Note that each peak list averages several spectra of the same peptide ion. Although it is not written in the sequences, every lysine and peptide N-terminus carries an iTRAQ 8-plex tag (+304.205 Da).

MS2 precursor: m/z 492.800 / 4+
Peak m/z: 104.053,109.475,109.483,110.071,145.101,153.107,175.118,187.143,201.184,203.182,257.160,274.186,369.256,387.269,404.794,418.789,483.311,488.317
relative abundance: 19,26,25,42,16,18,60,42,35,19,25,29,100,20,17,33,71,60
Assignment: KVEMLDGVTIVR 99%
Intensity explained: 63%
Bonds covered: 7 of 11
From protein: Large ribosomal subunit protein uL6z/uL6y (RPL9B, P49209)
Location: 128-139
Species: Arabidopsis thaliana
Identified fragments:
  104.05 imm M
  175.12 y_1
  257.16 y_2-NH3
  274.19 y_2
  369.26 b_1++
  387.27 y_3
  418.79 b_2++
  483.31 b_3++
  488.32 y_4

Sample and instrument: Biological source: Arabidopsis thaliana. Spectra were acquired by HCD fragmentation.